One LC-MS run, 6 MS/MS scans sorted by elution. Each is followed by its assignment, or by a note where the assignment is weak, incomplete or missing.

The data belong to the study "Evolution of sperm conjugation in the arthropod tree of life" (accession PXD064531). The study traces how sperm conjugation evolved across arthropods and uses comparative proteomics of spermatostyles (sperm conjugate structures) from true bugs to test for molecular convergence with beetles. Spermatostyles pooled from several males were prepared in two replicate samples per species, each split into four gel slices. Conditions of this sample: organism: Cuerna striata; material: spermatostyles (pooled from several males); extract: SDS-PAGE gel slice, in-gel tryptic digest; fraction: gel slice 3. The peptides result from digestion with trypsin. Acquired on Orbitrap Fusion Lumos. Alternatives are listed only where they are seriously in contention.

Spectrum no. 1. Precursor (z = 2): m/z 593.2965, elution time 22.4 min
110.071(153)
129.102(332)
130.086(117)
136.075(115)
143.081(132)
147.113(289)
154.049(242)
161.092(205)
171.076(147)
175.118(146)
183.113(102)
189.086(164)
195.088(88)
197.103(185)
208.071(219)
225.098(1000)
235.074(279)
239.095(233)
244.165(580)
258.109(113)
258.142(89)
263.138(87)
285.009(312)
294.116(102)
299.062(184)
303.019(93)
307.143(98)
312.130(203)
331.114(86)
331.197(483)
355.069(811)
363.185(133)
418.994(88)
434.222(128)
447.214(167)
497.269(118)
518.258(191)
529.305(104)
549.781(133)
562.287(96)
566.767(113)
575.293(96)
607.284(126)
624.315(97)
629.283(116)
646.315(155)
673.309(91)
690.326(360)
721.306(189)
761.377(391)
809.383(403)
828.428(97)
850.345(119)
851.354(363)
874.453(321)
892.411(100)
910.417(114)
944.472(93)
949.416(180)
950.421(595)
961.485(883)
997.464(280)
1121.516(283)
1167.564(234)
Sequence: SHSLAQQASEK - 0.75; or other - 0.25
Matched peaks:
110.071(153) [H immonium]
129.102(332) [y1-H2O]
130.086(117) [y1-NH3]
136.075(115) [?]
143.081(132) [?]
147.113(289) [y1]
154.049(242) [?]
161.092(205) [?]
171.076(147) [?]
175.118(146) [?]
183.113(102) [?]
189.086(164) [?]
195.088(88) [?]
197.103(185) [a2]
208.071(219) [?]
225.098(1000) [b2]
235.074(279) [?]
239.095(233) [?]
244.165(580) [?]
258.109(113) [?]
258.142(89) [y2-H2O]
263.138(87) [?]
285.009(312) [?]
294.116(102) [b3-H2O]
299.062(184) [?]
303.019(93) [?]
307.143(98) [?]
312.130(203) [b3]
331.114(86) [?]
331.197(483) [?]
355.069(811) [?]
363.185(133) [y3]
418.994(88) [?]
434.222(128) [y4]
447.214(167) [b9-NH3 2+]
497.269(118) [?]
518.258(191) [?]
529.305(104) [?]
549.781(133) [y10 2+]
562.287(96) [y5]
566.767(113) [?]
575.293(96) [?]
607.284(126) [b6-NH3]
624.315(97) [b6]
629.283(116) [?]
646.315(155) [?]
673.309(91) [y6-NH3]
690.326(360) [?]
721.306(189) [?]
761.377(391) [y7]
809.383(403) [?]
828.428(97) [?]
850.345(119) [?]
851.354(363) [?]
874.453(321) [y8]
892.411(100) [b9-H2O]
910.417(114) [?]
944.472(93) [y9-NH3]
949.416(180) [?]
950.421(595) [?]
961.485(883) [y9]
997.464(280) [?]
1121.516(283) [?]
1167.564(234) [?]

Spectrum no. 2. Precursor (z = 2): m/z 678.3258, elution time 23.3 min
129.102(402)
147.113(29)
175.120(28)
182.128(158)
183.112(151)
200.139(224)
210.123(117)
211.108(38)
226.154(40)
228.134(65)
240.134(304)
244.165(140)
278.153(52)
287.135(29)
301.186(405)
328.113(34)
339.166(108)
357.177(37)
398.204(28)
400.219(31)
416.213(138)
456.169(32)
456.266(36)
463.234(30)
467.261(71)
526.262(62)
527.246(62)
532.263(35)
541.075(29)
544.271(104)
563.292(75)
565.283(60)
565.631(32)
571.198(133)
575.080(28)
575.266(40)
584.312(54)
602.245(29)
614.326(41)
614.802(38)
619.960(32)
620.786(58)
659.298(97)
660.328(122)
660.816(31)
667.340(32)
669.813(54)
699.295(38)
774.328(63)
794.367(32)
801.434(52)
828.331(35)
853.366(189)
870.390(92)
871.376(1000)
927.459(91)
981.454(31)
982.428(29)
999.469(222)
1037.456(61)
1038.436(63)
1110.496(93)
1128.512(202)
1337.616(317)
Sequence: QVEKPDDQN(deam)GPK - 0.99
Chemical formula: C56H90N16O23
Mass error: +0.4 ppm
Intensity explained: 66%
Matched peaks:
129.102(402) [y1-H2O]
147.113(29) [y1]
175.120(28) [?]
182.128(158) [?]
183.112(151) [?]
200.139(224) [a2]
210.123(117) [b2-H2O]
211.108(38) [b2-NH3]
226.154(40) [y2-H2O]
228.134(65) [b2]
240.134(304) [?]
244.165(140) [y2]
278.153(52) [?]
287.135(29) [?]
301.186(405) [y3]
328.113(34) [int PDD]
339.166(108) [b3-H2O]
357.177(37) [b3]
398.204(28) [y4-H2O]
400.219(31) [?]
416.213(138) [y4]
456.169(32) [int PDDQ]
456.266(36) [?]
463.234(30) [?]
467.261(71) [b4-H2O]
526.262(62) [?]
527.246(62) [y5-NH3]
532.263(35) [?]
541.075(29) [?]
544.271(104) [y5]
563.292(75) [?]
565.283(60) [?]
565.631(32) [?]
571.198(133) [int PDDQN(deam)]
575.080(28) [?]
575.266(40) [?]
584.312(54) [?]
602.245(29) [?]
614.326(41) [?]
614.802(38) [?]
619.960(32) [?]
620.786(58) [?]
659.298(97) [y6]
660.328(122) [?]
660.816(31) [?]
667.340(32) [?]
669.813(54) [prec-NH3 2+]
699.295(38) [?]
774.328(63) [y7]
794.367(32) [b7-H2O]
801.434(52) [?]
828.331(35) [?]
853.366(189) [y8-H2O]
870.390(92) [?]
871.376(1000) [y8]
927.459(91) [?]
981.454(31) [y9-H2O]
982.428(29) [?]
999.469(222) [y9]
1037.456(61) [b9-H2O]
1038.436(63) [b9-NH3]
1110.496(93) [y10-H2O]
1128.512(202) [y10]
1337.616(317) [?]

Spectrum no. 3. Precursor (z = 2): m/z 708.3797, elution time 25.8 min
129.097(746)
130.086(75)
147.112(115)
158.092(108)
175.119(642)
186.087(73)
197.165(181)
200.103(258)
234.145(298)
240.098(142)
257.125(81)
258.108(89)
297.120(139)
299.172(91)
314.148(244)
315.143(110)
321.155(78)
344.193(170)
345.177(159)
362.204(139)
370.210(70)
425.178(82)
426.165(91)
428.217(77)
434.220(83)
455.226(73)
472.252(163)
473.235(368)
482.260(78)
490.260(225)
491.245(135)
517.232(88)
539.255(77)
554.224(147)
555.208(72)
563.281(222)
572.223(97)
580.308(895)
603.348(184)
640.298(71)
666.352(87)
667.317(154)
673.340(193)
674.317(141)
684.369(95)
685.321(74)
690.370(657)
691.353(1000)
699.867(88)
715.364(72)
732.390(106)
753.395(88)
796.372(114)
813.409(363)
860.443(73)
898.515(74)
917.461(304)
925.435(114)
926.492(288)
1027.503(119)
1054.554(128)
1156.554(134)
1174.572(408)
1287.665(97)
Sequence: K(me)VEQGQEIQQSK - 0.80; or KVE(me)QGQEIQQSK - 0.05; or other - 0.15
Positional isomers that this scan does not fully resolve.
Matched peaks for the leading candidate:
129.097(746) [?]
130.086(75) [y1-NH3]
147.112(115) [y1]
158.092(108) [?]
175.119(642) [?]
186.087(73) [?]
197.165(181) [?]
200.103(258) [?]
234.145(298) [y2]
240.098(142) [?]
257.125(81) [?]
258.108(89) [?]
297.120(139) [?]
299.172(91) [?]
314.148(244) [int QGQ]
315.143(110) [?]
321.155(78) [?]
344.193(170) [y3-H2O]
345.177(159) [y3-NH3]
362.204(139) [y3]
370.210(70) [int IQQ]
425.178(82) [?]
426.165(91) [?]
428.217(77) [int GQEI]
434.220(83) [?]
455.226(73) [?]
472.252(163) [y4-H2O]
473.235(368) [y4-NH3]
482.260(78) [b4-NH3]
490.260(225) [y4]
491.245(135) [?]
517.232(88) [?]
539.255(77) [?]
554.224(147) [?]
555.208(72) [?]
563.281(222) [?]
572.223(97) [?]
580.308(895) [?]
603.348(184) [y5]
640.298(71) [?]
666.352(87) [b6-H2O]
667.317(154) [?]
673.340(193) [?]
674.317(141) [?]
684.369(95) [b6]
685.321(74) [?]
690.370(657) [?]
691.353(1000) [?]
699.867(88) [prec-NH3 2+]
715.364(72) [y6-NH3]
732.390(106) [y6]
753.395(88) [?]
796.372(114) [b7-NH3]
813.409(363) [b7]
860.443(73) [y7]
898.515(74) [?]
917.461(304) [y8]
925.435(114) [?]
926.492(288) [b8]
1027.503(119) [y9-H2O]
1054.554(128) [b9]
1156.554(134) [y10-H2O]
1174.572(408) [y10]
1287.665(97) [?]

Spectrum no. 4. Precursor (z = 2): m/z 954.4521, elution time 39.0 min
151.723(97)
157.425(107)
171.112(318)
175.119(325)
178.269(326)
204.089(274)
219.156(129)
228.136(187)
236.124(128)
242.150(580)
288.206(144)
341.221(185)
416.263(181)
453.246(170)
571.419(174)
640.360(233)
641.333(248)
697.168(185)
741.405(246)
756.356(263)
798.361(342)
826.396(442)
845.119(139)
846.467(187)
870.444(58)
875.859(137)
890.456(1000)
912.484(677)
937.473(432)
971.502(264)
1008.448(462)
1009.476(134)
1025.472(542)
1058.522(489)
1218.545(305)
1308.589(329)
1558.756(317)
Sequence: YAN(deam)LLNC(cam)STETSHQIR - 0.75; or YANLLN(deam)C(cam)STETSHQIR - 0.10; or other - 0.15
Matched peaks for the leading candidate:
151.723(97) [?]
157.425(107) [?]
171.112(318) [?]
175.119(325) [y1]
178.269(326) [?]
204.089(274) [?]
219.156(129) [?]
228.136(187) [?]
236.124(128) [?]
242.150(580) [?]
288.206(144) [y2]
341.221(185) [int LLN]
416.263(181) [y3]
453.246(170) [?]
571.419(174) [?]
640.360(233) [y5]
641.333(248) [?]
697.168(185) [?]
741.405(246) [y6]
756.356(263) [?]
798.361(342) [?]
826.396(442) [?]
845.119(139) [?]
846.467(187) [?]
870.444(58) [y7]
875.859(137) [?]
890.456(1000) [?]
912.484(677) [?]
937.473(432) [?]
971.502(264) [y8]
1008.448(462) [?]
1009.476(134) [?]
1025.472(542) [?]
1058.522(489) [y9]
1218.545(305) [y10]
1308.589(329) [?]
1558.756(317) [y13]

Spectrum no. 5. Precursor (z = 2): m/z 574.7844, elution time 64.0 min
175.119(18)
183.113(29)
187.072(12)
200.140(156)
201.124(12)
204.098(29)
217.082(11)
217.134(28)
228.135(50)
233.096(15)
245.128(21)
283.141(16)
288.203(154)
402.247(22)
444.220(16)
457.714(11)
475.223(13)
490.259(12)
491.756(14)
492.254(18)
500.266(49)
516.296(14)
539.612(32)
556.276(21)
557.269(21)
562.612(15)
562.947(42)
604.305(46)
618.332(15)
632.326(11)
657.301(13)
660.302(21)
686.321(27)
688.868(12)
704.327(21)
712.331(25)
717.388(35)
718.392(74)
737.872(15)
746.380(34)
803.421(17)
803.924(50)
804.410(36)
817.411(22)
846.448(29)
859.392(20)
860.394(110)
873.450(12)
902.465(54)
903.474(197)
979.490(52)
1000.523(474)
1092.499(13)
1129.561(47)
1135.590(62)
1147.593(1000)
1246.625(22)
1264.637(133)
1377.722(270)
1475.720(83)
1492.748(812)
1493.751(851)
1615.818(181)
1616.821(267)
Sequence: TMIETQIQAN - 0.80; or other - 0.20
Matched peaks:
175.119(18) [?]
183.113(29) [?]
187.072(12) [y2-NH3]
200.140(156) [?]
201.124(12) [?]
204.098(29) [y2]
217.082(11) [?]
217.134(28) [?]
228.135(50) [?]
233.096(15) [b2]
245.128(21) [?]
283.141(16) [?]
288.203(154) [?]
402.247(22) [?]
444.220(16) [?]
457.714(11) [?]
475.223(13) [b4]
490.259(12) [?]
491.756(14) [?]
492.254(18) [?]
500.266(49) [?]
516.296(14) [?]
539.612(32) [?]
556.276(21) [y5-NH3]
557.269(21) [?]
562.612(15) [?]
562.947(42) [?]
604.305(46) [?]
618.332(15) [?]
632.326(11) [?]
657.301(13) [?]
660.302(21) [?]
686.321(27) [b6-H2O]
688.868(12) [?]
704.327(21) [b6]
712.331(25) [?]
717.388(35) [?]
718.392(74) [?]
737.872(15) [?]
746.380(34) [?]
803.421(17) [?]
803.924(50) [?]
804.410(36) [?]
817.411(22) [b7]
846.448(29) [?]
859.392(20) [?]
860.394(110) [?]
873.450(12) [?]
902.465(54) [?]
903.474(197) [?]
979.490(52) [?]
1000.523(474) [?]
1092.499(13) [?]
1129.561(47) [?]
1135.590(62) [?]
1147.593(1000) [?]
1246.625(22) [?]
1264.637(133) [?]
1377.722(270) [?]
1475.720(83) [?]
1492.748(812) [?]
1493.751(851) [?]
1615.818(181) [?]
1616.821(267) [?]

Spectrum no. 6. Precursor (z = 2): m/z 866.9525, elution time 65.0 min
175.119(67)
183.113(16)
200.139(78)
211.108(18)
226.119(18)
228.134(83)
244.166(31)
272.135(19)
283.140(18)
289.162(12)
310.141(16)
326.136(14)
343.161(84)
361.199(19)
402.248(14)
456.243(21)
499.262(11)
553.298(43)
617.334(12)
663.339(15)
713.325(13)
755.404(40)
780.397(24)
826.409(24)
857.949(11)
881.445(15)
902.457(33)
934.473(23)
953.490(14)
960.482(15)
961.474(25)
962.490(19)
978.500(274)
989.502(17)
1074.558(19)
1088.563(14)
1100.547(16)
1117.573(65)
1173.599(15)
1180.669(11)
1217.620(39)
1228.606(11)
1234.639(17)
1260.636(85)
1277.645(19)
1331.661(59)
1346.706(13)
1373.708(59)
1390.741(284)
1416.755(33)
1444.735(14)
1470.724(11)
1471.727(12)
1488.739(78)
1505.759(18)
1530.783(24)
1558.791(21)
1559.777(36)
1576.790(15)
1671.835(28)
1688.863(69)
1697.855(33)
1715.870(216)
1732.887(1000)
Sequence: NLDIE(me)RPTYTNLNR - 0.80; or NLDIER(me)PTYTNLNR - 0.05
Positional isomers that this scan does not fully resolve.
Matched peaks for the leading candidate:
175.119(67) [y1]
183.113(16) [?]
200.139(78) [a2]
211.108(18) [b2-NH3]
226.119(18) [?]
228.134(83) [b2]
244.166(31) [?]
272.135(19) [y2-NH3]
283.140(18) [?]
289.162(12) [y2]
310.141(16) [?]
326.136(14) [b3-NH3]
343.161(84) [b3]
361.199(19) [?]
402.248(14) [y3]
456.243(21) [b4]
499.262(11) [y4-NH3]
553.298(43) [?]
617.334(12) [y5]
663.339(15) [?]
713.325(13) [?]
755.404(40) [b6]
780.397(24) [y6]
826.409(24) [?]
857.949(11) [prec-H2O 2+]
881.445(15) [y7]
902.457(33) [?]
934.473(23) [?]
953.490(14) [b8]
960.482(15) [y8-H2O]
961.474(25) [y8-NH3]
962.490(19) [?]
978.500(274) [y8]
989.502(17) [?]
1074.558(19) [?]
1088.563(14) [?]
1100.547(16) [?]
1117.573(65) [y9-NH3]
1173.599(15) [?]
1180.669(11) [?]
1217.620(39) [b10]
1228.606(11) [?]
1234.639(17) [?]
1260.636(85) [y10-NH3]
1277.645(19) [y10]
1331.661(59) [b11]
1346.706(13) [?]
1373.708(59) [y11-NH3]
1390.741(284) [y11]
1416.755(33) [a12]
1444.735(14) [b12]
1470.724(11) [?]
1471.727(12) [?]
1488.739(78) [y12-NH3]
1505.759(18) [y12]
1530.783(24) [a13]
1558.791(21) [b13]
1559.777(36) [?]
1576.790(15) [?]
1671.835(28) [?]
1688.863(69) [?]
1697.855(33) [?]
1715.870(216) [?]
1732.887(1000) [prec]